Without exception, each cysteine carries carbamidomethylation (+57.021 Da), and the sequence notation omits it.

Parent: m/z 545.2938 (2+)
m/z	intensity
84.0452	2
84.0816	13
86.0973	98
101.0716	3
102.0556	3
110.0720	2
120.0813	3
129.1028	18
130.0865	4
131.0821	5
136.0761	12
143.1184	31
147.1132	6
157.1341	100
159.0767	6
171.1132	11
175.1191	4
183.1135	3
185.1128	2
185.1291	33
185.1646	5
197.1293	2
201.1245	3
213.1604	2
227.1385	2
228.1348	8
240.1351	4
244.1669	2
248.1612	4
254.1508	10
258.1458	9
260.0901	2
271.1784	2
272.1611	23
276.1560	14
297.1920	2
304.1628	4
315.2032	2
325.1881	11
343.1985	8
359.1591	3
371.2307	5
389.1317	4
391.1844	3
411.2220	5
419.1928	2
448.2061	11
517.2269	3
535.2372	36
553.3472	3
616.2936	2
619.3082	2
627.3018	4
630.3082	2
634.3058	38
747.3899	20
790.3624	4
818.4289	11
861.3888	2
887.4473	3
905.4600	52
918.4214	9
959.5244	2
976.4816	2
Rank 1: AISAIVSGDEK
ID confidence: 99%
Modifications: none | Formula: C46H80N12O18 | Intensity explained: 81% | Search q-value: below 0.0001 | Protein: Profilin (FUG_LOCUS356392, A0A4U9FGY6) | Position in protein: 46-56 | Residues whose order the peaks leave open: A1-I2
Fragment annotation: y1 at 147.1132, y2 at 276.1560, y3 at 391.1844, y4 at 448.2061, y5 at 535.2372, y6 at 634.3058, y7 at 747.3899, y8 at 818.4289, y9 at 905.4600, b2 at 185.1291, b3 at 272.1611, b4 at 343.1985, y1-H2O at 129.1028, y1-NH3 at 130.0865, y2-H2O at 258.1458, y5-H2O at 517.2269, y6-H2O at 616.2936, y9-H2O at 887.4473, b3-H2O at 254.1508, b4-H2O at 325.1881, a2 at 157.1341, a3 at 244.1669, a4 at 315.2032, internal-SA-CO at 131.0821, internal-SA at 159.0767, internal-IS-H2O at 183.1135, internal-IV-CO at 185.1646, internal-IS at 201.1245, internal-IV at 213.1604, internal-SGD at 260.0901, internal-VSGD at 359.1591, internal-SAIV at 371.2307, internal-SGDE at 389.1317, Imm-E-H2O at 84.0452, Imm-K-NH3 at 84.0816, Imm-L/I at 86.0973, Imm-E at 102.0556

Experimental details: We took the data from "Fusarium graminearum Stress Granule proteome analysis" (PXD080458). This sample is of Fusarium graminearum origin. Recorded for this sample: extract: stress granule-enriched fraction. Digestion was done with trypsin. The data come from Q Exactive.